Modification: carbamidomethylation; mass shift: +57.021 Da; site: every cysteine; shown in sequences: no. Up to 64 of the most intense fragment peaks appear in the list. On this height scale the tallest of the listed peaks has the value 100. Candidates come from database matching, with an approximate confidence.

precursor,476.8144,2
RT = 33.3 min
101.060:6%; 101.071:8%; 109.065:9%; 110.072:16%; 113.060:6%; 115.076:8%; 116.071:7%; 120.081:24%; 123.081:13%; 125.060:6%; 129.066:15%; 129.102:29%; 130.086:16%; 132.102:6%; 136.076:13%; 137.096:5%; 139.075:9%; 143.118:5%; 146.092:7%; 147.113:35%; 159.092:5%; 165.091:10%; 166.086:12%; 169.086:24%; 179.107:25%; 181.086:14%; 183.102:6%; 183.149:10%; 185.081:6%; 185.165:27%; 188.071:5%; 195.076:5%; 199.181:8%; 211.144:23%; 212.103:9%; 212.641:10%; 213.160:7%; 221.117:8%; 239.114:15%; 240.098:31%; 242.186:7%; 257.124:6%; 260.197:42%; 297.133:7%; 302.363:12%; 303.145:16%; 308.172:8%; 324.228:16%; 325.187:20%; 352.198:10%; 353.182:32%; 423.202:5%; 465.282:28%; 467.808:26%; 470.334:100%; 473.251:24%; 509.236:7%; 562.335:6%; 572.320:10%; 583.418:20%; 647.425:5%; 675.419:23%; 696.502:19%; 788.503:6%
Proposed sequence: QQIIPILK
Chance of being right: 0.99
Mods: none
Molecular formula: C45H81N11O11
Monoisotopic mass: 951.6117 Da
Error: +2.7 ppm
Order taken from the database: P5-I6
Fragment matches: 101.071 = a1, 129.102 = y1-H2O, 130.086 = y1-NH3, 147.113 = y1, 183.149 = int IP-CO, 211.144 = int IP, 239.114 = b2-H2O, 240.098 = b2-NH3, 242.186 = y2-H2O, 257.124 = b2, 260.197 = y2, 324.228 = int IIP, 352.198 = b3-H2O, 353.182 = b3-NH3, 465.282 = b4-H2O, 467.808 = precursor-H2O^2, 470.334 = y4, 562.335 = b5-H2O, 583.418 = y5, 675.419 = b6-H2O, 696.502 = y6, 788.503 = b7-H2O

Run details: Organism of origin: Legionella pneumophila. enzyme=trypsin. Data were collected with HCD fragmentation on Q Exactive.